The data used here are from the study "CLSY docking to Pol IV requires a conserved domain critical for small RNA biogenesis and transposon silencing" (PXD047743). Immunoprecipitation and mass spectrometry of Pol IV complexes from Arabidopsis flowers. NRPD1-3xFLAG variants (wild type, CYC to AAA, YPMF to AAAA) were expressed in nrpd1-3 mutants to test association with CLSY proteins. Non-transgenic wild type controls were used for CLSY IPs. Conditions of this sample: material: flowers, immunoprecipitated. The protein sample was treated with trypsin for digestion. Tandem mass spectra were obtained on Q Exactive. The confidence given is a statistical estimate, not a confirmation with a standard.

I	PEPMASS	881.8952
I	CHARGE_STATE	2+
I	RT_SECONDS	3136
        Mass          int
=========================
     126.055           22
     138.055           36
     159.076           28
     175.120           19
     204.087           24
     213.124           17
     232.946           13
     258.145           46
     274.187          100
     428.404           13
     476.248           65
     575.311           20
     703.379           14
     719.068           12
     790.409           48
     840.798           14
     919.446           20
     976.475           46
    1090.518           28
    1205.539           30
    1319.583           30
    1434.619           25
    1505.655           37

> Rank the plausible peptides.
1. SAVADNDNGESQVSDVR 0.99

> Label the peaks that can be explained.
b2 = 159.076 | y1 = 175.120 | b3 = 258.145 | y2 = 274.187 | y4 = 476.248 | y5 = 575.311 | y6 = 703.379 | y7 = 790.409 | y8 = 919.446 | y9 = 976.475 | y10 = 1090.518 | y11 = 1205.539 | y12 = 1319.583 | y13 = 1434.619 | y14 = 1505.655

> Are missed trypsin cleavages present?
No.

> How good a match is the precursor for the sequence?
The calculated m/z comes out at 881.8956, for an error of -0.4 ppm.